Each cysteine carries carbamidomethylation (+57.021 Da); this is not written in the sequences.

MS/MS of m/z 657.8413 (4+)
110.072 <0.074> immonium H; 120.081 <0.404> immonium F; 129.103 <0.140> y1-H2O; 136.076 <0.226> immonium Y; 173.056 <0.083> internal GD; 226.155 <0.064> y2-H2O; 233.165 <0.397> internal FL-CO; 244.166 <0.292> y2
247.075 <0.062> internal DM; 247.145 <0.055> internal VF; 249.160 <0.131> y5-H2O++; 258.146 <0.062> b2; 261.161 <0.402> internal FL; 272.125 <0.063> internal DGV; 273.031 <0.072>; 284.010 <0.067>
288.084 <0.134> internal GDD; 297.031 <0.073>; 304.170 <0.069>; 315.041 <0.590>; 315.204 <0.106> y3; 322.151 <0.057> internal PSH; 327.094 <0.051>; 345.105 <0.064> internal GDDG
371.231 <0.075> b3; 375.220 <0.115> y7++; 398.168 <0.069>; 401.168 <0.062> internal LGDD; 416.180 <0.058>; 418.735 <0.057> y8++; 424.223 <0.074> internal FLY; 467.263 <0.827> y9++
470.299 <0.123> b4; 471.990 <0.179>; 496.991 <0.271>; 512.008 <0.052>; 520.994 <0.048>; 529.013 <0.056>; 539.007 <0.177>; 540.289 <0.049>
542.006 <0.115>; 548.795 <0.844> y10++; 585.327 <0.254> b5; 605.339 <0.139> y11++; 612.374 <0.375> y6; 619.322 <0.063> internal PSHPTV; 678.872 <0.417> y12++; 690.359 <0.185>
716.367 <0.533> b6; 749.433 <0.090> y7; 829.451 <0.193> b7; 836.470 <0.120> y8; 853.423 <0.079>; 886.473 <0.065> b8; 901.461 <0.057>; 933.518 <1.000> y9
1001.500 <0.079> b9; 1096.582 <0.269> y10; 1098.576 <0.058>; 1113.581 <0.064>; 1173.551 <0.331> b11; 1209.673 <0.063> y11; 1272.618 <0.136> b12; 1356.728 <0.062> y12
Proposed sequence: KELVDMLGDDGVFLYPSHPTVAPK [0.99]
Modifications: none | Monoisotopic mass: 2627.3305 Da | Precursor mass error: +2.1 ppm | Matched intensity: 79% | Measured neutral mass: 2627.336 Da | Order not shown by the fragments: K1-E2, D10-G11, P19-V21, P23-K24

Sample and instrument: In terms of species, the sample is from Homo sapiens. Enzymatic digestion was performed using trypsin. Fragmentation method: HCD.